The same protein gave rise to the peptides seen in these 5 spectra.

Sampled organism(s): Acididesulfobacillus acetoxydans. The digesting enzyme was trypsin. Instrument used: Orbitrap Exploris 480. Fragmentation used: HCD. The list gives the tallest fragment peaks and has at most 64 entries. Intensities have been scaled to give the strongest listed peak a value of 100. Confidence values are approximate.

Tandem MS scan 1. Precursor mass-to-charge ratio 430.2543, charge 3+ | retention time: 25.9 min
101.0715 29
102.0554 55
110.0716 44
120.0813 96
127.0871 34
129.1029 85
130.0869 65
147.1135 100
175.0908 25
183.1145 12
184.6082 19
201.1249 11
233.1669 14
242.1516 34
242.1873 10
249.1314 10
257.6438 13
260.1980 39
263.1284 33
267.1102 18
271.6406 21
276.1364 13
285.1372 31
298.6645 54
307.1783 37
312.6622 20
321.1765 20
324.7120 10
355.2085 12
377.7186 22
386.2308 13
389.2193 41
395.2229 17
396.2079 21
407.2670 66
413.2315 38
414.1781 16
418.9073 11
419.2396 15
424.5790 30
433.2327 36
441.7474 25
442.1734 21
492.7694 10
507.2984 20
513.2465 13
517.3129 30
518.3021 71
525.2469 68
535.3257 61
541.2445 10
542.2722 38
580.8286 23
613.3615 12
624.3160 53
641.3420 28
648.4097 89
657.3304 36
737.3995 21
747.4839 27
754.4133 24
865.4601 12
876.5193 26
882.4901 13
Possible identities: {"KFHEVLQFLK": 0.99}
Peak annotations:
101.0715 29 imm Q
102.0554 55 imm E
110.0716 44 imm H
120.0813 96 imm F
127.0871 34 ?
129.1029 85 y1-18
130.0869 65 y1-17
147.1135 100 y1
175.0908 25 ?
183.1145 12 ?
184.6082 19 ?
201.1249 11 ?
233.1669 14 ?
242.1516 34 internal-LQ
242.1873 10 y2-18
249.1314 10 ?
257.6438 13 ?
260.1980 39 y2
263.1284 33 b4-17^2
267.1102 18 internal-HE
271.6406 21 b4^2
276.1364 13 internal-QF
285.1372 31 internal-FH
298.6645 54 ?
307.1783 37 ?
312.6622 20 b5-17^2
321.1765 20 b5^2
324.7120 10 y5^2
355.2085 12 ?
377.7186 22 b6^2
386.2308 13 ?
389.2193 41 internal-LQF
395.2229 17 b3-18
396.2079 21 b3-17
407.2670 66 y3
413.2315 38 b3
414.1781 16 internal-FHE
418.9073 11 ?
419.2396 15 ?
424.5790 30 precursor-17^3
433.2327 36 b7-17^2
441.7474 25 b7^2
442.1734 21 ?
492.7694 10 ?
507.2984 20 y8^2
513.2465 13 internal-FHEV
517.3129 30 y4-18
518.3021 71 y4-17
525.2469 68 b4-17
535.3257 61 y4
541.2445 10 ?
542.2722 38 b4
580.8286 23 y9^2
613.3615 12 ?
624.3160 53 b5-17
641.3420 28 b5
648.4097 89 y5
657.3304 36 ?
737.3995 21 b6-17
747.4839 27 y6
754.4133 24 ?
865.4601 12 b7-17
876.5193 26 y7
882.4901 13 b7

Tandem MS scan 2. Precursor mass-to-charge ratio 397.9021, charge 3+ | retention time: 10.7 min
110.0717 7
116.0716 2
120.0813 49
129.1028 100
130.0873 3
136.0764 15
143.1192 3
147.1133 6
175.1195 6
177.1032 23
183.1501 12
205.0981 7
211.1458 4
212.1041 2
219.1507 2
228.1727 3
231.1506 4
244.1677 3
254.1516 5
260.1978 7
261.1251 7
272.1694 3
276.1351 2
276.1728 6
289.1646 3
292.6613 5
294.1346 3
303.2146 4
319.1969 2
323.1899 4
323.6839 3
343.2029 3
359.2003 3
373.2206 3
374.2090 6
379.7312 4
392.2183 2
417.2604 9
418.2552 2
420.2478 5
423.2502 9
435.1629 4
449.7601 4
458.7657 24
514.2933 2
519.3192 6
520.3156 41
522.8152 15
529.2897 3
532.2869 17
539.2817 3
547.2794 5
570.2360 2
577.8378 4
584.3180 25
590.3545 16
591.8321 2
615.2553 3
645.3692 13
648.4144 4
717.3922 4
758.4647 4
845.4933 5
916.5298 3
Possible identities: {"FKASLLDKNR": 0.99}
Peak annotations:
110.0717 7 ?
116.0716 2 ?
120.0813 49 imm F
129.1028 100 ?
130.0873 3 ?
136.0764 15 ?
143.1192 3 ?
147.1133 6 ?
175.1195 6 y1
177.1032 23 ?
183.1501 12 ?
205.0981 7 ?
211.1458 4 ?
212.1041 2 ?
219.1507 2 ?
228.1727 3 ?
231.1506 4 ?
244.1677 3 ?
254.1516 5 ?
260.1978 7 ?
261.1251 7 ?
272.1694 3 ?
276.1351 2 ?
276.1728 6 b2
289.1646 3 y2
292.6613 5 ?
294.1346 3 ?
303.2146 4 ?
319.1969 2 ?
323.1899 4 y5^2
323.6839 3 ?
343.2029 3 ?
359.2003 3 ?
373.2206 3 ?
374.2090 6 ?
379.7312 4 y6^2
392.2183 2 ?
417.2604 9 y3
418.2552 2 ?
420.2478 5 ?
423.2502 9 y7^2
435.1629 4 ?
449.7601 4 y8-18^2
458.7657 24 y8^2
514.2933 2 y9-17^2
519.3192 6 ?
520.3156 41 ?
522.8152 15 y9^2
529.2897 3 ?
532.2869 17 y4
539.2817 3 ?
547.2794 5 ?
570.2360 2 ?
577.8378 4 ?
584.3180 25 ?
590.3545 16 ?
591.8321 2 ?
615.2553 3 ?
645.3692 13 y5
648.4144 4 ?
717.3922 4 ?
758.4647 4 y6
845.4933 5 y7
916.5298 3 y8
Apparently also in the isolation window: GFAVTTAK/2 at m/z 397.73, with y1 147.11, b2 205.10, b3 276.14, y4 420.25, y5 519.32, y6 590.35

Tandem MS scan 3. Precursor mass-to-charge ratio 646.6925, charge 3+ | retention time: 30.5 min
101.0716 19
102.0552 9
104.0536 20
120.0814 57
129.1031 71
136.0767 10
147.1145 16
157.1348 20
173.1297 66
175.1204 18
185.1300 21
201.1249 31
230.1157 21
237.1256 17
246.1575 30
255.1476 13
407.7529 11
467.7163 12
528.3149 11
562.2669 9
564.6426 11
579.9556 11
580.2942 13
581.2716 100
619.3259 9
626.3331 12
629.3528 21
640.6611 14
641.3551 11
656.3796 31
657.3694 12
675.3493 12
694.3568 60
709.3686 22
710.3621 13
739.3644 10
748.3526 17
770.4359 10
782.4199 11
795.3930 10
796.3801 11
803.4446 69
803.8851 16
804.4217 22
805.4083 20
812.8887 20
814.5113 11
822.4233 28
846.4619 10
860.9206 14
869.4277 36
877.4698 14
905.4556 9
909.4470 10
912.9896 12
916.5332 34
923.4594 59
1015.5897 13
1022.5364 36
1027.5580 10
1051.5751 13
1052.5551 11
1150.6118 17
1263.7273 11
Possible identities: {"KIASGAQFIVTQLGYDAR": 0.99}
Peak annotations:
101.0716 19 imm Q
102.0552 9 ?
104.0536 20 ?
120.0814 57 imm F
129.1031 71 ?
136.0767 10 imm Y
147.1145 16 ?
157.1348 20 internal-IA-28
173.1297 66 internal-VT-28
175.1204 18 y1
185.1300 21 internal-IA
201.1249 31 internal-VT
230.1157 21 internal-TQ
237.1256 17 ?
246.1575 30 y2
255.1476 13 ?
407.7529 11 ?
467.7163 12 ?
528.3149 11 b6
562.2669 9 ?
564.6426 11 ?
579.9556 11 ?
580.2942 13 ?
581.2716 100 y5
619.3259 9 ?
626.3331 12 ?
629.3528 21 ?
640.6611 14 ?
641.3551 11 ?
656.3796 31 b7
657.3694 12 ?
675.3493 12 ?
694.3568 60 y6
709.3686 22 ?
710.3621 13 ?
739.3644 10 ?
748.3526 17 ?
770.4359 10 ?
782.4199 11 ?
795.3930 10 ?
796.3801 11 ?
803.4446 69 b8
803.8851 16 ?
804.4217 22 y15-18^2
805.4083 20 ?
812.8887 20 ?
814.5113 11 ?
822.4233 28 y7
846.4619 10 ?
860.9206 14 ?
869.4277 36 ?
877.4698 14 ?
905.4556 9 y8-18
909.4470 10 ?
912.9896 12 ?
916.5332 34 b9
923.4594 59 y8
1015.5897 13 b10
1022.5364 36 y9
1027.5580 10 ?
1051.5751 13 ?
1052.5551 11 ?
1150.6118 17 ?
1263.7273 11 ?

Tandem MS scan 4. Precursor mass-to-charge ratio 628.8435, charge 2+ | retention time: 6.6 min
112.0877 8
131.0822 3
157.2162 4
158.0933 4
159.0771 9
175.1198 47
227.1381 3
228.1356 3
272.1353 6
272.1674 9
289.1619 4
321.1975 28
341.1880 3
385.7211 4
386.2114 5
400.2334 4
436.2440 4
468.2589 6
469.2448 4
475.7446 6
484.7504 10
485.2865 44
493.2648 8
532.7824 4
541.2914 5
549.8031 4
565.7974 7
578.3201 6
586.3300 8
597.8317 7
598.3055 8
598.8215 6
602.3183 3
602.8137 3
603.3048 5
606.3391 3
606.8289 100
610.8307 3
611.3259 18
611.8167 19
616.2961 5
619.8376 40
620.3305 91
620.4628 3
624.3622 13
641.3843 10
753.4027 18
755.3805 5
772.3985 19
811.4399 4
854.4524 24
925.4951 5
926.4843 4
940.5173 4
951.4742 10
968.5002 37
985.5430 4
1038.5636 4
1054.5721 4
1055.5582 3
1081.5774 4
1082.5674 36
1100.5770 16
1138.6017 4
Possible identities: {"TGLNTERPVNR": 0.99}
Peak annotations:
112.0877 8 imm R-17
131.0822 3 a2
157.2162 4 ?
158.0933 4 y1-17
159.0771 9 b2
175.1198 47 y1
227.1381 3 ?
228.1356 3 internal-LN
272.1353 6 y2-17
272.1674 9 ?
289.1619 4 y2
321.1975 28 y5^2
341.1880 3 ?
385.7211 4 y6^2
386.2114 5 ?
400.2334 4 ?
436.2440 4 y7^2
468.2589 6 y4-17
469.2448 4 b5-18
475.7446 6 ?
484.7504 10 y8-17^2
485.2865 44 y4
493.2648 8 y8^2
532.7824 4 b10-18^2
541.2914 5 y9-17^2
549.8031 4 y9^2
565.7974 7 ?
578.3201 6 y10^2
586.3300 8 ?
597.8317 7 ?
598.3055 8 ?
598.8215 6 ?
602.3183 3 ?
602.8137 3 ?
603.3048 5 ?
606.3391 3 ?
606.8289 100 ?
610.8307 3 ?
611.3259 18 ?
611.8167 19 ?
616.2961 5 b6
619.8376 40 precursor-18^2
620.3305 91 precursor-17^2
620.4628 3 ?
624.3622 13 y5-17
641.3843 10 y5
753.4027 18 y6-17
755.3805 5 b7-17
772.3985 19 b7
811.4399 4 ?
854.4524 24 y7-17
925.4951 5 ?
926.4843 4 ?
940.5173 4 ?
951.4742 10 ?
968.5002 37 ?
985.5430 4 ?
1038.5636 4 ?
1054.5721 4 a10
1055.5582 3 ?
1081.5774 4 y9-17
1082.5674 36 b10
1100.5770 16 ?
1138.6017 4 y10-17

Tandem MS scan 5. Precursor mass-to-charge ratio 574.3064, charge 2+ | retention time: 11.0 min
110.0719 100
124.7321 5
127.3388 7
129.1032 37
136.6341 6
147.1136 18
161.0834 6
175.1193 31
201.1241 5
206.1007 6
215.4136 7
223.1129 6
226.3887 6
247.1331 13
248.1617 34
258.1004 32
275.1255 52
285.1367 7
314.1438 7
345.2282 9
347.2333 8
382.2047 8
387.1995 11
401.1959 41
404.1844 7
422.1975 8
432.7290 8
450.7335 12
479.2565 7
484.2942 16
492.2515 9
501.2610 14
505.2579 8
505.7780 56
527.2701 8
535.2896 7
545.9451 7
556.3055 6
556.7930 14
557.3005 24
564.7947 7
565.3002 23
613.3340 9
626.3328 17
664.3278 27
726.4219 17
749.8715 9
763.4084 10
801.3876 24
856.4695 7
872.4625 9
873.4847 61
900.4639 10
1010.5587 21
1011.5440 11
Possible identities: {"HHFIEHVTK": 0.99}
Peak annotations:
110.0719 100 imm H
124.7321 5 ?
127.3388 7 ?
129.1032 37 y1-18
136.6341 6 ?
147.1136 18 y1
161.0834 6 ?
175.1193 31 ?
201.1241 5 internal-VT
206.1007 6 ?
215.4136 7 ?
223.1129 6 ?
226.3887 6 ?
247.1331 13 a2
248.1617 34 y2
258.1004 32 ?
275.1255 52 b2
285.1367 7 internal-HF
314.1438 7 ?
345.2282 9 ?
347.2333 8 y3
382.2047 8 ?
387.1995 11 ?
401.1959 41 b6^2
404.1844 7 b3-18
422.1975 8 b3
432.7290 8 ?
450.7335 12 b7^2
479.2565 7 ?
484.2942 16 y4
492.2515 9 b8-18^2
501.2610 14 b8^2
505.2579 8 ?
505.7780 56 y8^2
527.2701 8 internal-HFIE
535.2896 7 b4
545.9451 7 ?
556.3055 6 ?
556.7930 14 ?
557.3005 24 ?
564.7947 7 ?
565.3002 23 precursor-18^2
613.3340 9 y5
626.3328 17 ?
664.3278 27 b5
726.4219 17 y6
749.8715 9 ?
763.4084 10 ?
801.3876 24 b6
856.4695 7 y7-17
872.4625 9 a7
873.4847 61 y7
900.4639 10 b7
1010.5587 21 y8
1011.5440 11 ?

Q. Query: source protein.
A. Methylenetetrahydrofolate reductase (DEACI_0514, A0A8S0X389).

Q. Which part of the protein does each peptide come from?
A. FKASLLDKNR (5-14), KIASGAQFIVTQLGYDAR (188-205), KFHEVLQFLK (206-215), TGLNTERPVNR (339-349), HHFIEHVTK (395-403).

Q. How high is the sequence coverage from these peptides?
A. Coverage: 58 of 517 residues, 11%.